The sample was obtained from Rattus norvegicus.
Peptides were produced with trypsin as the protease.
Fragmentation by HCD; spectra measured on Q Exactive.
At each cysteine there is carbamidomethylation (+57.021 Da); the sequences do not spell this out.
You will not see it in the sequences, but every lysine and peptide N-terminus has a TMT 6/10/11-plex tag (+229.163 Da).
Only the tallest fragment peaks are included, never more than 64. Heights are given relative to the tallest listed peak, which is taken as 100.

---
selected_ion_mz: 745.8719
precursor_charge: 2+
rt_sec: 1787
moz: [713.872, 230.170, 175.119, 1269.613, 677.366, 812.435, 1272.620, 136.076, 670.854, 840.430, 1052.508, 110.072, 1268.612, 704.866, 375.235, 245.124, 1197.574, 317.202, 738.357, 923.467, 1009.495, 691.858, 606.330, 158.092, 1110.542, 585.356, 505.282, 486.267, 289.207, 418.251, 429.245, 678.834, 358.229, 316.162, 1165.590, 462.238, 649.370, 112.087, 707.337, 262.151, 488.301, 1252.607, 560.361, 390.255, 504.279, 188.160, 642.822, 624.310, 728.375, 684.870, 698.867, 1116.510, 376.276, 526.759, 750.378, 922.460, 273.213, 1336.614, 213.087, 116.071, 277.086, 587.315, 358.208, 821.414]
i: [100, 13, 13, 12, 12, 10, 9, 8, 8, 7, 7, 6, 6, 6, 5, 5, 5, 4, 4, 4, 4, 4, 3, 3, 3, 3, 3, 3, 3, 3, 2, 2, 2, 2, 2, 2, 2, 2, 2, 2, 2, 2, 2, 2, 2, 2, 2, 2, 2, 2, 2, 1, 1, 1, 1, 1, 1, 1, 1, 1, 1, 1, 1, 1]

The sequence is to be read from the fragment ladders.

With m/z 745.8719 and charge 2+, the precursor has a neutral mass of 1489.729 Da.

The y-ion series, read from the C-terminus, with a start of 19.018 (water plus a proton):
y1 175.119: +156.101 = R
y2 262.151: +87.032 = S
y3 375.235: +113.084 = L/I
y4 504.279: +129.044 = E
Difference between MH+ and the last y ion: 986.46 = a stretch that the mass alone does not identify

b ladder from the N-terminus, baseline proton = 1.007:
b1 317.202: +316.195 = S with the terminal +229.16
b2 418.251: +101.049 = T
b3 505.282: +87.031 = S
b4 606.330: +101.048 = T
b5 677.366: +71.036 = A
b6 840.430: +163.064 = Y
b8 1116.510: +276.080 = possibly E + M(+15.99)
The whole peptide (MH+ - H2O) lies 356.22 above the last b ion, matching a stretch that the mass alone does not identify

From b 840.430, y 504.279 and the neutral mass: 147.03 = M(+15.99)

The peptide STSTAYM(ox)ELSR is the match, with a theoretical mass of 1489.729 Da. The masses do not tell L from I, so that choice is not read from the ladders.

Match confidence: 99%
Annotated peaks:
175.12	y1
262.15	y2
375.24	y3
504.28	y4
317.20	b1
418.25	b2
505.28	b3
606.33	b4
677.37	b5
840.43	b6
1116.51	b8
158.09	y1-NH3
245.12	y2-NH3
358.21	y3-NH3
486.27	y4-H2O
587.32	y5-CH4SO
750.38	y6-CH4SO
821.41	y7-CH4SO
922.46	y8-CH4SO
1009.50	y9-CH4SO
1110.54	y10-CH4SO
923.47	b7-CH4SO
1052.51	b8-CH4SO
1165.59	b9-CH4SO
289.21	a1
390.26	a2
649.37	a5
812.44	a6
713.87	prec-CH4SO²⁺
112.09	imm(R-NH3)
136.08	imm(Y)
230.17	cleaved tag